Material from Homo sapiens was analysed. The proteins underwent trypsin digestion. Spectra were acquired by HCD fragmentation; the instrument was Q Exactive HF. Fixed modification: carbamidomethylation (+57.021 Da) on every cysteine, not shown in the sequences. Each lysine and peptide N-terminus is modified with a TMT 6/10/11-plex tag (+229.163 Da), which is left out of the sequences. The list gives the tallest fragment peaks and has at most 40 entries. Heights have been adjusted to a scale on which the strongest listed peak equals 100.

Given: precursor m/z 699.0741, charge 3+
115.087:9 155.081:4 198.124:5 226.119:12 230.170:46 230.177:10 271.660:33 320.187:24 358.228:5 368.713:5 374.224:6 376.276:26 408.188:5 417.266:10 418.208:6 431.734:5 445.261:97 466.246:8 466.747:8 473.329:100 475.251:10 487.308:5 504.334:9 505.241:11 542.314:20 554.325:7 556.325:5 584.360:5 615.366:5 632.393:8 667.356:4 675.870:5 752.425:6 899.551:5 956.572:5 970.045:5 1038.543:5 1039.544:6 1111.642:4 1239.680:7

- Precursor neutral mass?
  Mass (neutral) 2094.200 Da, computed as (m/z − 1.00728) × 3.

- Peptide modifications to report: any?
  Negative.

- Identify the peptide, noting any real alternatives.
  #1 QGRPTLQEGPGLQQK [99%]

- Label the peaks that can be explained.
  y1 376.276 | y2 504.334 | y3 632.393 | y6 899.551 | y7 956.572 | b1 358.228 | b11^2 675.870 | y2-NH3 487.308 | y3-NH3 615.366 | b3-NH3 554.325 | b5-NH3 752.425 | b11-NH3^2 667.356 | cleaved tag 230.170

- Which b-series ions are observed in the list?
  b1 and b11.